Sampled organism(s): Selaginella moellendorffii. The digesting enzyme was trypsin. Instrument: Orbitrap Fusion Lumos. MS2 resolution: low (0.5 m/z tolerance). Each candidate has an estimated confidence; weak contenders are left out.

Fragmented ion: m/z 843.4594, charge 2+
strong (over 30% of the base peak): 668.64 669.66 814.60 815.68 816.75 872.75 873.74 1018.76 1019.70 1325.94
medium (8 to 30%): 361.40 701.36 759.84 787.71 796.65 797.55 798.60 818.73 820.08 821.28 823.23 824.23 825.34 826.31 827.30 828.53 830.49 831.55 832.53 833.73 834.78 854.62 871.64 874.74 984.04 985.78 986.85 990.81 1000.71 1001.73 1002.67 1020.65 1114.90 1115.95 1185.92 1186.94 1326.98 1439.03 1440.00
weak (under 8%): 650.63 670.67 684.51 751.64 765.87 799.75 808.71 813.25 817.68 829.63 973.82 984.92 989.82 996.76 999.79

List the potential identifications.
DNVTAAELGFPPLLTK (high, 99%)

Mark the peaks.
  361.40 y_3
  650.63 y_6-H2O
  668.64 y_6
  669.66 y_6 13C
  684.51 b_7-NH3
  796.65 b_8-H2O
  797.55 b_8-NH3
  798.60 b_8-NH3 13C
  814.60 b_8
  815.68 y_7
  816.75 y_7 13C
  834.78 precursor-H2O++
  854.62 b_9-NH3
  871.64 b_9
  872.75 y_8
  873.74 y_8 13C
  985.78 y_9
  986.85 y_9 13C
  1000.71 b_10-H2O
  1001.73 b_10-NH3
  1002.67 b_10-NH3 13C
  1018.76 b_10
  1019.70 b_10 13C
  1114.90 y_10
  1115.95 y_10 13C
  1185.92 y_11
  1186.94 y_11 13C
  1325.94 b_13
  1326.98 b_13 13C
  1439.03 b_14 or y_14-H2O

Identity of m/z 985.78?
The peak at m/z 985.78 belongs to y_9, i.e. the last 9 residues (LGFPPLLTK), charge 1+.

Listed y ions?
y3, y6, y7, y8, y9, y10 and y11.

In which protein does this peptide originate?
TOG domain-containing protein (SELMODRAFT_236315, D8T7G6), residues 223 to 238 (not unique: other genes encoding it, 1).

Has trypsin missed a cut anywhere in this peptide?
None present.